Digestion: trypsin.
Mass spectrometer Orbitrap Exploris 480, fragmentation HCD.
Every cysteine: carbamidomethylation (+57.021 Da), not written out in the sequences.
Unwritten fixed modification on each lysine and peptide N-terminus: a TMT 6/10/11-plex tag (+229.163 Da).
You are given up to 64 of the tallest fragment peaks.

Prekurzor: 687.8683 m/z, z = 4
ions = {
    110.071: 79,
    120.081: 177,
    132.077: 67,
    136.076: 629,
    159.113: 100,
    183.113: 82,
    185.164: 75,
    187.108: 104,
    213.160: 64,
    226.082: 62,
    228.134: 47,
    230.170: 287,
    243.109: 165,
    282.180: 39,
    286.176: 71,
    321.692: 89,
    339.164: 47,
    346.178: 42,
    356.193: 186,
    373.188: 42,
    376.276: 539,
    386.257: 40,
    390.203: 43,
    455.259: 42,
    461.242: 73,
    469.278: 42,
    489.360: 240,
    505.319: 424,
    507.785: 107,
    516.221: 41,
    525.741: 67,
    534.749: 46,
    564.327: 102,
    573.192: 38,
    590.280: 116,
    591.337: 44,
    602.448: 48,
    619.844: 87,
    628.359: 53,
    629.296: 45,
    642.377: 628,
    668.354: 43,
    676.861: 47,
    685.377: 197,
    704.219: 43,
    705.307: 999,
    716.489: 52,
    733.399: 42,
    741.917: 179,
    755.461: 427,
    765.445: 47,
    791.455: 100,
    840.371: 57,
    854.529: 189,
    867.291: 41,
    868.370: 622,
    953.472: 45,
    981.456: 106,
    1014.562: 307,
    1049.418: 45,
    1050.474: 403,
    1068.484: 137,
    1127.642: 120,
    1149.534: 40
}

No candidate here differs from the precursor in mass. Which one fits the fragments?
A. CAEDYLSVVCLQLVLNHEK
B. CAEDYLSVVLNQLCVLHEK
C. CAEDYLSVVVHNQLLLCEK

B, that is, CAEDYLSVVLNQLCVLHEK.

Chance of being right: 99%
What each peak is:
- b4, 705.307
- immonium Y, 136.076
- y3, 642.377
- b5, 868.370
- y1, 376.276
- y4, 755.461
- y2, 505.319
- b7-H2O, 1050.474
- y6, 1014.562
- whole tag, 230.170
- y9^2, 685.377
- y5, 854.529
- LNQ internal, 356.193
- y10^2, 741.917
- NQ internal, 243.109
- b7, 1068.484
- y7, 1127.642
- b3, 590.280
- y6^2, 507.785
- b6, 981.456
- SV internal, 187.108
- y7^2, 564.327
- SV-CO internal, 159.113
- y11^2, 791.455
- y3^2, 321.692
- y8-NH3^2, 619.844
- immonium H, 110.071
- VL-CO internal, 185.164
- b2, 461.242
- SVV internal, 286.176
- VL internal, 213.160
- a5, 840.371
- y8^2, 628.359
- LN internal, 228.134
- y9-NH3^2, 676.861
- b1, 390.203
- LNQL internal, 469.278
- LCV internal, 373.188
- VLNQ internal, 455.259
- y10-NH3^2, 733.399
- NQLC internal, 516.221
- b8-H2O, 1149.534